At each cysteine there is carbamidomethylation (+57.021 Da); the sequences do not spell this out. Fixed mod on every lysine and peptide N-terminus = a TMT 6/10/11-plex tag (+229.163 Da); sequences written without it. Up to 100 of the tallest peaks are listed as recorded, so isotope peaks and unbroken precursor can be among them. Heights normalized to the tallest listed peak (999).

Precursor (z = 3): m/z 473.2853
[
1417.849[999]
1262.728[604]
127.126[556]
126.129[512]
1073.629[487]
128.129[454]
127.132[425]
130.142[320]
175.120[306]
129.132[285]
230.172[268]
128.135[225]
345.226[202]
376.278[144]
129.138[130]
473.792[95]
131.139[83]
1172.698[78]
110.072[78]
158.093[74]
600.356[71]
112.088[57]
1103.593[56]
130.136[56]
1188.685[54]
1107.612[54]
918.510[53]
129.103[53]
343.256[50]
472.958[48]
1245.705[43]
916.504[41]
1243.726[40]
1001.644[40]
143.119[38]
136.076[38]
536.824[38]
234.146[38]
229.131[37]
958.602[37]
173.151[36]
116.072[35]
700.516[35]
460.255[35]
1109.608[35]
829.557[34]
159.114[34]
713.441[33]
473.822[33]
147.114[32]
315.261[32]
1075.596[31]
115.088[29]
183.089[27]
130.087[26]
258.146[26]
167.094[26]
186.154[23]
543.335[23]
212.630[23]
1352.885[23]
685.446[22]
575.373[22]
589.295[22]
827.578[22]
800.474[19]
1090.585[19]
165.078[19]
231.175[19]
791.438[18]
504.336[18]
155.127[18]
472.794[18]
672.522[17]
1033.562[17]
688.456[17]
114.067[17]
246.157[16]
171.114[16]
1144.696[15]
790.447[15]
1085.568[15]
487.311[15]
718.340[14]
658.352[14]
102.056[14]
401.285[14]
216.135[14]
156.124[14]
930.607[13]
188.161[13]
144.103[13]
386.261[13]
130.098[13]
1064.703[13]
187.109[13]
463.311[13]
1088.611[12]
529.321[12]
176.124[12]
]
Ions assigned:
  102.056 immonium E
  112.088 immonium R-NH3
  126.129 tag reporter
  127.126 tag reporter
  127.132 tag reporter
  128.129 tag reporter
  128.135 tag reporter
  129.132 tag reporter
  129.138 tag reporter
  130.136 tag reporter
  130.142 tag reporter
  131.139 tag reporter
  158.093 y1-NH3
  175.120 y1
  176.124 y1 iso1
  229.131 y2-NH3
  230.172 tag ion
  231.175 tag ion iso1
  246.157 y2
  315.261 a1
  343.256 b1
  345.226 y3
  460.255 y4
  589.295 y5
  672.522 a2
  700.516 b2
  718.340 y6
  829.557 b3
  930.607 a4
  958.602 b4
  1073.629 b5
  1075.596 y7
  1144.696 a6
  1172.698 b6
  1243.726 b7
  1417.849 precursor
Putative peptide: LKQ(+0.98)EDVAR (99%)
Formula: C56[13C]8H110N14[15N]2O19 | Theoretical neutral mass: 1416.8342 Da | Precursor error: -0.1 ppm | Share of listed intensity explained: 70% | Bond coverage: 7 of 7 | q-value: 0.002 | Source protein: Helix-turn-helix XRE-family like protein (H16_B1672, Q0K0L7) | Protein positions: 26-33 | Residues the ladder does not order: none

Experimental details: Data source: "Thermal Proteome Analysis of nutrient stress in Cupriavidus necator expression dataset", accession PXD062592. The material is from Cupriavidus necator H16. Recorded for this sample: strain: H16; material: cells. Digestion of the proteins employed trypsin. The data come from Q Exactive. These are deconvoluted peaks, so an ion of higher charge, the precursor included, can appear at its 1+ m/z.